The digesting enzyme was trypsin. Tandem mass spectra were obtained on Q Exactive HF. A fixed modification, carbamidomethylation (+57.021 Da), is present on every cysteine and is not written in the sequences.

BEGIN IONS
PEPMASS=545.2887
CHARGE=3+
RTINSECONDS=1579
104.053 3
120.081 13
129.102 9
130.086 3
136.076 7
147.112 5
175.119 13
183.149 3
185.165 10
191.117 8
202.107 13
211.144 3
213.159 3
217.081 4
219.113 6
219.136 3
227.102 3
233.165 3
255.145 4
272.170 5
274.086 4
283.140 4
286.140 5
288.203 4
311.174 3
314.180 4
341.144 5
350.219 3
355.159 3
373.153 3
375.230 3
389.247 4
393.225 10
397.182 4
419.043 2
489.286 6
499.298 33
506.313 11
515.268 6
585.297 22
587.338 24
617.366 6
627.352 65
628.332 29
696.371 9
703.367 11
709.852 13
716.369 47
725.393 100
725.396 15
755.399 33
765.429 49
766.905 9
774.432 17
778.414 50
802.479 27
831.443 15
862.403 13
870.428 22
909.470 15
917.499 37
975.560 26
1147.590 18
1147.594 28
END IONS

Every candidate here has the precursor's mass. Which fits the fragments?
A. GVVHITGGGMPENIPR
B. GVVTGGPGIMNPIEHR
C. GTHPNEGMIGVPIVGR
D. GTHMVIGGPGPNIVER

Selected: A, GVVHITGGGMPENIPR. Count the b and y ions that match: 9 for A, 1 for B, 1 for C and 1 for D.

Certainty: confident, 99%
Interpreted peaks:
immonium M	104.053
a2	129.102
y1	175.119
y2-NH3	255.145
y2	272.170
PEN internal	341.144
VHI internal	350.219
b4	393.225
y4	499.298
b5	506.313
y5	628.332
y6	725.393
b9	778.414
b10	909.470